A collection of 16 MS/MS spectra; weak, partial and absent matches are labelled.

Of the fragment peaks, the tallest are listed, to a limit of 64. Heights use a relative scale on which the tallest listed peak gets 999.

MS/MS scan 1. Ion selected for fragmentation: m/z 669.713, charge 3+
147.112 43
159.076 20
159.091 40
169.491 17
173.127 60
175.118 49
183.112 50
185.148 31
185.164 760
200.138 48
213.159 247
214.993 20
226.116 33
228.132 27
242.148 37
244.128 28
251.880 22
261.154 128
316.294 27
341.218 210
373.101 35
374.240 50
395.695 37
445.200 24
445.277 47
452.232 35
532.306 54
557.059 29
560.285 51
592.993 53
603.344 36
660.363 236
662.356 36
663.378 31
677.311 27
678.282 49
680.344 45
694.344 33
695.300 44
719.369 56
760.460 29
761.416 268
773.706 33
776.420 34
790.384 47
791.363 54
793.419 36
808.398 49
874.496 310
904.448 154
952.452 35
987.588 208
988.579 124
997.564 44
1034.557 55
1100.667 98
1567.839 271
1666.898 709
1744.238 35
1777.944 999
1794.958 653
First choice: VIQVENSHIILTGASALNK
Probability: 0.99
Other possibilities: nothing close
Molecular formula: C88H151N25O28
Explained intensity: 77%
Peak identities:
147.112 43 y1+
159.076 20 int. TG
159.091 40 ?
169.491 17 ?
173.127 60 ?
175.118 49 ?
183.112 50 ?
185.148 31 ?
185.164 760 a2+
200.138 48 int. QV-CO
213.159 247 b2+
214.993 20 ?
226.116 33 ?
228.132 27 int. QV
242.148 37 int. IQ
244.128 28 y2-NH3+
251.880 22 ?
261.154 128 y2+
316.294 27 ?
341.218 210 b3+
373.101 35 ?
374.240 50 y3+
395.695 37 ?
445.200 24 ?
445.277 47 y4+
452.232 35 ?
532.306 54 y5+
557.059 29 ?
560.285 51 ?
592.993 53 ?
603.344 36 y6+
660.363 236 y7+
662.356 36 ?
663.378 31 ?
677.311 27 ?
678.282 49 ?
680.344 45 ?
694.344 33 ?
695.300 44 ?
719.369 56 ?
760.460 29 ?
761.416 268 y8+
773.706 33 ?
776.420 34 ?
790.384 47 ?
791.363 54 ?
793.419 36 ?
808.398 49 ?
874.496 310 y9+
904.448 154 ?
952.452 35 ?
987.588 208 y10+
988.579 124 ?
997.564 44 ?
1034.557 55 ?
1100.667 98 y11+
1567.839 271 y15+
1666.898 709 y16+
1744.238 35 ?
1777.944 999 y17-NH3+
1794.958 653 y17+

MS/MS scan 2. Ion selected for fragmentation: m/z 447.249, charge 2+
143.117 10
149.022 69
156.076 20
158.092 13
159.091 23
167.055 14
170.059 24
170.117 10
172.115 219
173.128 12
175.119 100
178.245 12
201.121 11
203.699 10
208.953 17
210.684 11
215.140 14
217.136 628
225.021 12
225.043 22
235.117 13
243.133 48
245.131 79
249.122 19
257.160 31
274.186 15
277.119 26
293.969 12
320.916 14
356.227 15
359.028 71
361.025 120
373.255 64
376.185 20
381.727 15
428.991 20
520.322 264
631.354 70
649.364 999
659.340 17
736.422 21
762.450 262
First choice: MIEFVVR
Probability: 0.99
Other possibilities: nothing close
Molecular formula: C41H68N10O10S
Explained intensity: 77%
Peak identities:
143.117 10 ?
149.022 69 ?
156.076 20 ?
158.092 13 y1-NH3+
159.091 23 ?
167.055 14 ?
170.059 24 ?
170.117 10 ?
172.115 219 ?
173.128 12 ?
175.119 100 y1+
178.245 12 ?
201.121 11 ?
203.699 10 ?
208.953 17 ?
210.684 11 ?
215.140 14 int. IE-CO
217.136 628 a2+
225.021 12 ?
225.043 22 ?
235.117 13 ?
243.133 48 int. IE
245.131 79 b2+
249.122 19 int. EF-CO
257.160 31 y2-NH3+
274.186 15 y2+
277.119 26 int. EF
293.969 12 ?
320.916 14 ?
356.227 15 y3-NH3+
359.028 71 ?
361.025 120 ?
373.255 64 y3+
376.185 20 int. EFV
381.727 15 y6++
428.991 20 ?
520.322 264 y4+
631.354 70 y5-H2O+
649.364 999 y5+
659.340 17 ?
736.422 21 ?
762.450 262 y6+

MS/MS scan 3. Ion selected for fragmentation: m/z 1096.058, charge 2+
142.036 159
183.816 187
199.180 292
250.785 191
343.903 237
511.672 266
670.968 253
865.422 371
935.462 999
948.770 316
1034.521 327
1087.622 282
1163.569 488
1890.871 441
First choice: LLLEAMDELEVAFNNTNVR
Probability: 0.60
Other possibilities: nothing close
Peak identities:
142.036 159 ?
183.816 187 ?
199.180 292 a2+
250.785 191 ?
343.903 237 ?
511.672 266 ?
670.968 253 ?
865.422 371 ?
935.462 999 y8+
948.770 316 ?
1034.521 327 y9+
1087.622 282 ?
1163.569 488 y10+
1890.871 441 ?

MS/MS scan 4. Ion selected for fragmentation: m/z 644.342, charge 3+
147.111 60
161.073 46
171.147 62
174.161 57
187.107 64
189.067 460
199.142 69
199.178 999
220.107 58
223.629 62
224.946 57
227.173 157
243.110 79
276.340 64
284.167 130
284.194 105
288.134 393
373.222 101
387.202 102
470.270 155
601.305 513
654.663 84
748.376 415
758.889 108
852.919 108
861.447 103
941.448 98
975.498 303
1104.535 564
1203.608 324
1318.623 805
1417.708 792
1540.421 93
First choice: LLGMVVDVENLFMSVHK
Probability: 0.99
Other possibilities: nothing close
Molecular formula: C87H143N21O24S2
Explained intensity: 90%
Peak identities:
147.111 60 y1+
161.073 46 int. GM-CO
171.147 62 int. VV-CO
174.161 57 ?
187.107 64 int. SV
189.067 460 int. GM
199.142 69 int. VV
199.178 999 a2+
220.107 58 ?
223.629 62 ?
224.946 57 ?
227.173 157 b2+
243.110 79 ?
276.340 64 ?
284.167 130 y2+
284.194 105 b3+
288.134 393 int. GMV
373.222 101 ?
387.202 102 int. GMVV
470.270 155 y4+
601.305 513 y5+
654.663 84 ?
748.376 415 y6+
758.889 108 y13++
852.919 108 y15++
861.447 103 y7+
941.448 98 ?
975.498 303 y8+
1104.535 564 y9+
1203.608 324 y10+
1318.623 805 y11+
1417.708 792 y12+
1540.421 93 ?

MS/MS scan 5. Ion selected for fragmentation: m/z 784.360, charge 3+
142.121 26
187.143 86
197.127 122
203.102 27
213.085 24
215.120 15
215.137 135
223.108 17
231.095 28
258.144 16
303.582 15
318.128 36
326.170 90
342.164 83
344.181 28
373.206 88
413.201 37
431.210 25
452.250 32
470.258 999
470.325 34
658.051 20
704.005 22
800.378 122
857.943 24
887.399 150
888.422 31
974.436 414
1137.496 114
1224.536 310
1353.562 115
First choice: TTEEQVQASTPC[+58.0055]PRTEMASAR
Probability: 0.60
Other possibilities: nothing close
Peak identities:
142.121 26 ?
187.143 86 ?
197.127 122 ?
203.102 27 b2+
213.085 24 ?
215.120 15 ?
215.137 135 ?
223.108 17 ?
231.095 28 ?
258.144 16 ?
303.582 15 ?
318.128 36 ?
326.170 90 ?
342.164 83 ?
344.181 28 ?
373.206 88 ?
413.201 37 ?
431.210 25 ?
452.250 32 ?
470.258 999 ?
470.325 34 ?
658.051 20 ?
704.005 22 ?
800.378 122 ?
857.943 24 ?
887.399 150 b8+
888.422 31 ?
974.436 414 b9+
1137.496 114 ?
1224.536 310 ?
1353.562 115 ?

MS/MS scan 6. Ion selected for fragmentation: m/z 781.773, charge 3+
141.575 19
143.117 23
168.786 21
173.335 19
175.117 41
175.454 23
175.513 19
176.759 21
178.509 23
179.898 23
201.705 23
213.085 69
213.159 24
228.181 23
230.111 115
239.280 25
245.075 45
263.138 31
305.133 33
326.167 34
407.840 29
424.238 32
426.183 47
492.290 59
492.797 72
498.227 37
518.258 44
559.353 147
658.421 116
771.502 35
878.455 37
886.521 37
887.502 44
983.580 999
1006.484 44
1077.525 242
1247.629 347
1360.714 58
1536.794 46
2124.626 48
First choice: DELLAQHAAGALGLPDLVAVLTR
Probability: 0.90
Other possibilities: nothing close
Molecular formula: C104H175N29O32
Explained intensity: 75%
Peak identities:
141.575 19 ?
143.117 23 ?
168.786 21 ?
173.335 19 ?
175.117 41 y1+
175.454 23 ?
175.513 19 ?
176.759 21 ?
178.509 23 ?
179.898 23 ?
201.705 23 ?
213.085 69 int. PD
213.159 24 int. LV
228.181 23 ?
230.111 115 ?
239.280 25 ?
245.075 45 b2+
263.138 31 ?
305.133 33 ?
326.167 34 int. LPD
407.840 29 ?
424.238 32 ?
426.183 47 ?
492.290 59 y9++
492.797 72 y9++ isotope
498.227 37 ?
518.258 44 ?
559.353 147 y5+
658.421 116 y6+
771.502 35 y7+
878.455 37 ?
886.521 37 y8+
887.502 44 ?
983.580 999 y9+
1006.484 44 b10+
1077.525 242 b11+
1247.629 347 b13+
1360.714 58 b14+
1536.794 46 ?
2124.626 48 ?

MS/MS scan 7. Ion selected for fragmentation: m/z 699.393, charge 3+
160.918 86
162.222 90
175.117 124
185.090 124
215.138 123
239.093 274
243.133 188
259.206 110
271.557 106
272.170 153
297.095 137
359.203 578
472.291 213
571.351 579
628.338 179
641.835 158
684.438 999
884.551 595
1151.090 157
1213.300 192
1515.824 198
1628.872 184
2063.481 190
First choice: ELFIEDPSPAISILVLSPR
Probability: 0.90
Other possibilities: nothing close
Molecular formula: C97H158N22O29
Explained intensity: 64%
Peak identities:
160.918 86 ?
162.222 90 ?
175.117 124 y1+
185.090 124 int. PS
215.138 123 a2+
239.093 274 ?
243.133 188 b2+
259.206 110 ?
271.557 106 ?
272.170 153 y2+
297.095 137 ?
359.203 578 y3+
472.291 213 y4+
571.351 579 y5+
628.338 179 ?
641.835 158 ?
684.438 999 y6+
884.551 595 y8+
1151.090 157 ?
1213.300 192 ?
1515.824 198 ?
1628.872 184 ?
2063.481 190 ?

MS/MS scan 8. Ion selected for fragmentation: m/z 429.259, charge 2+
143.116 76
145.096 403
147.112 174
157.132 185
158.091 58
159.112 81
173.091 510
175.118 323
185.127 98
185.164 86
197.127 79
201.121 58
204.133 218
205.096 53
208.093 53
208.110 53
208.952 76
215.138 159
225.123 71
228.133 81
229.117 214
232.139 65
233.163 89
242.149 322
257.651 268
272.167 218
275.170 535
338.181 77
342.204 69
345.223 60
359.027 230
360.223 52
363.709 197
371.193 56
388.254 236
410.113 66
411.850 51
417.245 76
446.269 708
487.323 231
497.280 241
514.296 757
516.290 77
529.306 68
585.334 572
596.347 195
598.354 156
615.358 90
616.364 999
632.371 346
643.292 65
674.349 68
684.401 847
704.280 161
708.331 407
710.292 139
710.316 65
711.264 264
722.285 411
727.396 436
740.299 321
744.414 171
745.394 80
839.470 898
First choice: LQEVIAGK
Probability: 0.99
Other possibilities: nothing close
Molecular formula: C38H68N10O12
Explained intensity: 26%
Peak identities:
143.116 76 ?
145.096 403 ?
147.112 174 y1+
157.132 185 ?
158.091 58 ?
159.112 81 ?
173.091 510 ?
175.118 323 ?
185.127 98 ?
185.164 86 ?
197.127 79 ?
201.121 58 ?
204.133 218 y2+
205.096 53 ?
208.093 53 ?
208.110 53 ?
208.952 76 ?
215.138 159 ?
225.123 71 b2-NH3+
228.133 81 ?
229.117 214 ?
232.139 65 ?
233.163 89 ?
242.149 322 b2+
257.651 268 ?
272.167 218 ?
275.170 535 y3+
338.181 77 ?
342.204 69 ?
345.223 60 ?
359.027 230 ?
360.223 52 ?
363.709 197 y7-H2O++
371.193 56 b3+
388.254 236 y4+
410.113 66 ?
411.850 51 ?
417.245 76 ?
446.269 708 ?
487.323 231 y5+
497.280 241 ?
514.296 757 ?
516.290 77 ?
529.306 68 ?
585.334 572 ?
596.347 195 ?
598.354 156 y6-H2O+
615.358 90 ?
616.364 999 y6+
632.371 346 ?
643.292 65 ?
674.349 68 ?
684.401 847 ?
704.280 161 ?
708.331 407 ?
710.292 139 ?
710.316 65 ?
711.264 264 ?
722.285 411 ?
727.396 436 y7-NH3+
740.299 321 ?
744.414 171 y7+
745.394 80 ?
839.470 898 ?

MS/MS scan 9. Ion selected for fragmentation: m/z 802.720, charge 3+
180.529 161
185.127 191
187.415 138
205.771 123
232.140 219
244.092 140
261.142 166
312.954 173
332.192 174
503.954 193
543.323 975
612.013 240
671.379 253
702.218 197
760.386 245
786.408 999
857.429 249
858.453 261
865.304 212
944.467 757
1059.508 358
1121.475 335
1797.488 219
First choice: LAFAEEVMDDILDSADQPLTGR
Probability: 0.90
Other possibilities: nothing close
Molecular formula: C103H164N26O38S
Explained intensity: 67%
Peak identities:
180.529 161 ?
185.127 191 b2+
187.415 138 ?
205.771 123 ?
232.140 219 y2+
244.092 140 int. DQ
261.142 166 ?
312.954 173 ?
332.192 174 b3+
503.954 193 ?
543.323 975 y5+
612.013 240 ?
671.379 253 y6+
702.218 197 ?
760.386 245 b7+
786.408 999 y7+
857.429 249 ?
858.453 261 ?
865.304 212 ?
944.467 757 y9+
1059.508 358 y10+
1121.475 335 b10+
1797.488 219 ?

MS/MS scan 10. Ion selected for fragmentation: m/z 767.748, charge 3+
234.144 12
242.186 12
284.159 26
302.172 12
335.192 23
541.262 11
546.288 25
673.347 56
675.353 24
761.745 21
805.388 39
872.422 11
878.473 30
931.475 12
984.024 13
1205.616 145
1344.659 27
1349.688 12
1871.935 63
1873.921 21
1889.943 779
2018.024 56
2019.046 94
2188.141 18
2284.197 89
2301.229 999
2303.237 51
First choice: LGIKPESVQPHRPTTNPNTSK
Probability: 0.90
Other possibilities: nothing close
Molecular formula: C99H165N31O32
Explained intensity: 80%
Peak identities:
234.144 12 y2+
242.186 12 int. IK
284.159 26 ?
302.172 12 ?
335.192 23 y3+
541.262 11 int. PESVQ
546.288 25 y5+
673.347 56 y18+++
675.353 24 y12++
761.745 21 parent-H2O+++
805.388 39 ?
872.422 11 ?
878.473 30 b16++
931.475 12 ?
984.024 13 b18++
1205.616 145 ?
1344.659 27 ?
1349.688 12 y12+
1871.935 63 y17-H2O+
1873.921 21 ?
1889.943 779 y17+
2018.024 56 y18+
2019.046 94 ?
2188.141 18 y20+
2284.197 89 ?
2301.229 999 parent+
2303.237 51 ?

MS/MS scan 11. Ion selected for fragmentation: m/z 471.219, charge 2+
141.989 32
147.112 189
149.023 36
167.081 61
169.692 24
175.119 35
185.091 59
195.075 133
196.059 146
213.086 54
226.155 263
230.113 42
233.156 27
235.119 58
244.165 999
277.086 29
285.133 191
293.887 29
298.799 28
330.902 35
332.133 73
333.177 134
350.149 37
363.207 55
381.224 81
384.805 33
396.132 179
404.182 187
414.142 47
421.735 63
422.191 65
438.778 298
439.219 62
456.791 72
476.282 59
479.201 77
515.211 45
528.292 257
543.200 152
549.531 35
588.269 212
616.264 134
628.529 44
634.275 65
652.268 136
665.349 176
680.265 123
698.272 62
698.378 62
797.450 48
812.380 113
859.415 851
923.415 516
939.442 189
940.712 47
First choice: EM(+15.99)HFHPK
Probability: 0.99
Other possibilities: nothing close
Molecular formula: C42H60N12O11S
Explained intensity: 42%
Peak identities:
141.989 32 ?
147.112 189 y1+
149.023 36 ?
167.081 61 ?
169.692 24 ?
175.119 35 ?
185.091 59 ?
195.075 133 ?
196.059 146 ?
213.086 54 b2-CH4SO+
226.155 263 y2-H2O+
230.113 42 ?
233.156 27 ?
235.119 58 ?
244.165 999 y2+
277.086 29 b2+
285.133 191 ?
293.887 29 ?
298.799 28 ?
330.902 35 ?
332.133 73 ?
333.177 134 y5++
350.149 37 ?
363.207 55 ?
381.224 81 y3+
384.805 33 ?
396.132 179 b3-H2O+
404.182 187 ?
414.142 47 b3+
421.735 63 ?
422.191 65 int. HFH
438.778 298 ?
439.219 62 parent-CH4SO++
456.791 72 ?
476.282 59 ?
479.201 77 ?
515.211 45 ?
528.292 257 y4+
543.200 152 b4-H2O+
549.531 35 ?
588.269 212 ?
616.264 134 ?
628.529 44 ?
634.275 65 b5-CH4SO+
652.268 136 ?
665.349 176 y5+
680.265 123 b5-H2O+
698.272 62 b5+
698.378 62 ?
797.450 48 ?
812.380 113 y6+
859.415 851 ?
923.415 516 ?
939.442 189 ?
940.712 47 ?

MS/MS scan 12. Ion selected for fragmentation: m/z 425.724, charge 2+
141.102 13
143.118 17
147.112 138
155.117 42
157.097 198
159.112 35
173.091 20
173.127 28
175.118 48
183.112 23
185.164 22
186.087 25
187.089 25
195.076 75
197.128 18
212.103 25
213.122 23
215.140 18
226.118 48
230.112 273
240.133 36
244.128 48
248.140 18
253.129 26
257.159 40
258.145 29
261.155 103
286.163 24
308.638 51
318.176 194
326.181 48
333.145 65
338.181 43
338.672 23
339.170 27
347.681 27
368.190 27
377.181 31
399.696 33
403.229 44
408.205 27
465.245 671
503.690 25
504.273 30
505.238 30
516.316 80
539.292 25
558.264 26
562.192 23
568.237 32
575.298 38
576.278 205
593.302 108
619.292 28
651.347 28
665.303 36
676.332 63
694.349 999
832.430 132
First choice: GVTQFGNK
Probability: 0.99
Other possibilities: nothing close
Molecular formula: C37H59N11O12
Explained intensity: 69%
Peak identities:
141.102 13 ?
143.118 17 ?
147.112 138 y1+
155.117 42 ?
157.097 198 b2+
159.112 35 ?
173.091 20 ?
173.127 28 ?
175.118 48 ?
183.112 23 ?
185.164 22 ?
186.087 25 ?
187.089 25 ?
195.076 75 ?
197.128 18 ?
212.103 25 int. TQ-H2O
213.122 23 ?
215.140 18 ?
226.118 48 ?
230.112 273 int. TQ
240.133 36 b3-H2O+
244.128 48 y2-NH3+
248.140 18 ?
253.129 26 ?
257.159 40 ?
258.145 29 b3+
261.155 103 y2+
286.163 24 ?
308.638 51 ?
318.176 194 y3+
326.181 48 ?
333.145 65 ?
338.181 43 ?
338.672 23 y6-H2O++
339.170 27 ?
347.681 27 y6++
368.190 27 b4-H2O+
377.181 31 int. TQF
399.696 33 ?
403.229 44 ?
408.205 27 ?
465.245 671 y4+
503.690 25 ?
504.273 30 ?
505.238 30 ?
516.316 80 ?
539.292 25 ?
558.264 26 ?
562.192 23 ?
568.237 32 ?
575.298 38 ?
576.278 205 y5-NH3+
593.302 108 y5+
619.292 28 ?
651.347 28 ?
665.303 36 ?
676.332 63 y6-H2O+
694.349 999 y6+
832.430 132 ?

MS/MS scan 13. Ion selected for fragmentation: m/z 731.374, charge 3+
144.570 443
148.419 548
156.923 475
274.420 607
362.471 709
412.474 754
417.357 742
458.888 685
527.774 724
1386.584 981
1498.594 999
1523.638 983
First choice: TWAPLAMAAKVDLSTSTDWK
Probability: 0.60
Other possibilities: nothing close
Peak identities: none

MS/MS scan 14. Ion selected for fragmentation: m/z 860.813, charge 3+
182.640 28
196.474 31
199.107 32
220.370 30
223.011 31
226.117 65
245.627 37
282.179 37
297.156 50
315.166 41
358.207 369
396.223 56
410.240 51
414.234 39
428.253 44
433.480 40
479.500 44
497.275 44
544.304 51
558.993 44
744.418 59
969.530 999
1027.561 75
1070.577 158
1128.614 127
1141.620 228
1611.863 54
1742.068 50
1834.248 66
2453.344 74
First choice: LSVGAVSSKPTTPTIATPQTVSVPNK
Probability: 0.90
Other possibilities: nothing close
Molecular formula: C113H194N30O38
Explained intensity: 80%
Peak identities:
182.640 28 ?
196.474 31 ?
199.107 32 int. PT
220.370 30 ?
223.011 31 ?
226.117 65 int. PQ
245.627 37 ?
282.179 37 b3-H2O+
297.156 50 ?
315.166 41 int. SVGA
358.207 369 y3+
396.223 56 ?
410.240 51 b5-H2O+
414.234 39 int. SKPT
428.253 44 b5+
433.480 40 ?
479.500 44 ?
497.275 44 ?
544.304 51 y5+
558.993 44 ?
744.418 59 y7+
969.530 999 y9+
1027.561 75 b11+
1070.577 158 y10+
1128.614 127 b12+
1141.620 228 y11+
1611.863 54 b17+
1742.068 50 ?
1834.248 66 ?
2453.344 74 ?

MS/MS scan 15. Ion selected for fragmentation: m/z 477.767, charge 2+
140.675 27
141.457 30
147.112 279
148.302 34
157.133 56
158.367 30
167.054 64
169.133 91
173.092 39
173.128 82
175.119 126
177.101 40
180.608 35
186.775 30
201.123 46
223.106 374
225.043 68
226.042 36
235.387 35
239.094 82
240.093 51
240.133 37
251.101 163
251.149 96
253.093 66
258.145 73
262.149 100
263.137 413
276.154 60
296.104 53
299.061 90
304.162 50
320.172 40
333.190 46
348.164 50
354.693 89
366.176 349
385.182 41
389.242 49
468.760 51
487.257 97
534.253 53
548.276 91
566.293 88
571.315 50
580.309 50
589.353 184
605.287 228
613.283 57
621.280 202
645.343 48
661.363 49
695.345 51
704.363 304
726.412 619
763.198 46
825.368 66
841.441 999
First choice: IDHLSIEK
Probability: 0.99
Other possibilities: nothing close
Molecular formula: C42H71N11O14
Explained intensity: 47%
Peak identities:
140.675 27 ?
141.457 30 ?
147.112 279 y1+
148.302 34 ?
157.133 56 ?
158.367 30 ?
167.054 64 ?
169.133 91 ?
173.092 39 ?
173.128 82 ?
175.119 126 ?
177.101 40 ?
180.608 35 ?
186.775 30 ?
201.123 46 a2+
223.106 374 ?
225.043 68 ?
226.042 36 ?
235.387 35 ?
239.094 82 ?
240.093 51 ?
240.133 37 b4++
251.101 163 ?
251.149 96 int. HL
253.093 66 int. DH
258.145 73 y2-H2O+
262.149 100 ?
263.137 413 ?
276.154 60 y2+
296.104 53 ?
299.061 90 ?
304.162 50 ?
320.172 40 ?
333.190 46 ?
348.164 50 b3-H2O+
354.693 89 ?
366.176 349 b3+
385.182 41 ?
389.242 49 y3+
468.760 51 parent-H2O++
487.257 97 ?
534.253 53 ?
548.276 91 b5-H2O+
566.293 88 b5+
571.315 50 ?
580.309 50 ?
589.353 184 y5+
605.287 228 ?
613.283 57 ?
621.280 202 ?
645.343 48 ?
661.363 49 b6-H2O+
695.345 51 ?
704.363 304 ?
726.412 619 y6+
763.198 46 ?
825.368 66 ?
841.441 999 y7+

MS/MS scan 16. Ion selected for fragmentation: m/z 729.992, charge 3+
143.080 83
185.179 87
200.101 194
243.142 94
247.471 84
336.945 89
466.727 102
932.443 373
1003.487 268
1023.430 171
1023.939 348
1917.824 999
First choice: AAGAGGSGSESDHTAPSGVGSSWR
Probability: 0.60
Other possibilities: nothing close
Peak identities:
143.080 83 b2+
185.179 87 ?
200.101 194 b3+
243.142 94 ?
247.471 84 ?
336.945 89 ?
466.727 102 y9++
932.443 373 y9+
1003.487 268 y10+
1023.430 171 y22++
1023.939 348 y22++ isotope
1917.824 999 y20+

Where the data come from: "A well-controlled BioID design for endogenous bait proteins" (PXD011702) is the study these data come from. The biological material was derived from Homo sapiens. Proteins were digested with trypsin. Source instrument: Q Exactive. Fragment m/z values are singly charged equivalents where a charge could be assigned, and as recorded otherwise.